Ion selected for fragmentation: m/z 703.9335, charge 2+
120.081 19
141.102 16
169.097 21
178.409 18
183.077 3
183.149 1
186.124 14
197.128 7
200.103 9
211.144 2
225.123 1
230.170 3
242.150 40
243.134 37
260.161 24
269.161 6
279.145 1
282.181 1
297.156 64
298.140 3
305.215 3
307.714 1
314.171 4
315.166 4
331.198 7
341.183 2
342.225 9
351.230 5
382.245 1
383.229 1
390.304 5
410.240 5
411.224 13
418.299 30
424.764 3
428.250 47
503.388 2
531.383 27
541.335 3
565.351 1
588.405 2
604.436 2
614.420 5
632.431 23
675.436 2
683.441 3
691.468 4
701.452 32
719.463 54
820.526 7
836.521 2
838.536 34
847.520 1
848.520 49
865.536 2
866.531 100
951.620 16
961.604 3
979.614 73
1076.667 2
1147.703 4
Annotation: 260.161 y2, 331.198 y3, 428.250 y4, 541.335 y5, 418.299 b1, 531.383 b2, 632.431 b3, 719.463 b4, 866.531 b5, 979.614 b6, 1076.667 b7, 1147.703 b8, 242.150 y2-H2O, 243.134 y2-NH3, 314.171 y3-NH3, 410.240 y4-H2O, 411.224 y4-NH3, 614.420 b3-H2O, 701.452 b4-H2O, 848.520 b5-H2O, 961.604 b6-H2O, 390.304 a1, 503.388 a2, 604.436 a3, 691.468 a4, 838.536 a5, 951.620 a6, 141.102 int PA-CO, 169.097 int PA, 183.149 int LP-CO, 200.103 int AQ, 211.144 int LP, 282.181 int LPA, 297.156 int PAQ, 120.081 imm F, 305.215 tag ion
Leading candidate: (tmtpro)-LLTSFLPAQL
Confidence: 99%
Error: +1.4 ppm | Taxon: Homo sapiens | Cleavage: one end was not made by the enzyme | Stretches of unproven order: Q9-L10

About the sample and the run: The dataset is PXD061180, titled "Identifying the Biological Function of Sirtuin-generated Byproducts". The specimen is from Homo sapiens. Conditions of this sample: strain: HCT116; material: cell lysate; extract: soluble fraction after 48-58 °C heat gradient; multiplexed treatments: water control, O-acetyl-ADP-ribose, ADP-ribose, nicotinamide, NAD, AMP (1 mM each). For digestion, trypsin was used. Recorded with HCD fragmentation (instrument: Orbitrap Fusion Lumos).